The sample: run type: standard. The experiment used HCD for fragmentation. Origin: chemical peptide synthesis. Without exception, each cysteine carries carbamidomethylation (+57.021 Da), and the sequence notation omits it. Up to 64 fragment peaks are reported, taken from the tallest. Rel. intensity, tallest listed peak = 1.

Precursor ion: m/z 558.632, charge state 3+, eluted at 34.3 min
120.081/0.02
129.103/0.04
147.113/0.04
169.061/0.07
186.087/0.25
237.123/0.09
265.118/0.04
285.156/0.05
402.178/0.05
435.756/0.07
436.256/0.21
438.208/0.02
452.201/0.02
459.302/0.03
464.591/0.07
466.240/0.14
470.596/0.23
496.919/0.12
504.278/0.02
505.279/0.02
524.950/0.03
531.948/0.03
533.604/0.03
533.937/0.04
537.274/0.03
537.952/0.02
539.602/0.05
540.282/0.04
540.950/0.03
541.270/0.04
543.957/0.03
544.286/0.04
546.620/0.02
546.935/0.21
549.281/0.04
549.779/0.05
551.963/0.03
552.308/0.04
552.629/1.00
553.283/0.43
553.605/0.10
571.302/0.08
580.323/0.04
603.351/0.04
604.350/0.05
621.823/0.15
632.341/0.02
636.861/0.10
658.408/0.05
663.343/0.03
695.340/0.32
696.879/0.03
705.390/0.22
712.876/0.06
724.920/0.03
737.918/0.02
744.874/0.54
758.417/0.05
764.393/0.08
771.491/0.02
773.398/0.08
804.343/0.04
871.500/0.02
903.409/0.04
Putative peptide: TYHLCEVLFKVHK (0.99)
Elemental formula: C78H120N20O19S
Calculated mass: 1672.8759 Da
Share of listed intensity explained: 38%
Cleavages seen: 8 of 12
Order not fixed by the main ion series: C5-E6, F9-H12
What each peak is:
F immonium: 120.081
y1-18: 129.103
y1: 147.113
a2: 237.123
b2: 265.118
b3: 402.178
b7(2+): 452.201
y11(3+): 470.596
y12(3+): 524.950
parent-18(3+): 552.629
y9-18(2+): 571.302
y9(2+): 580.323
y10(2+): 636.861
y5: 658.408
y11-17(2+): 696.879
y11(2+): 705.390
b12(2+): 764.393
y6: 771.491
b6: 804.343
b7: 903.409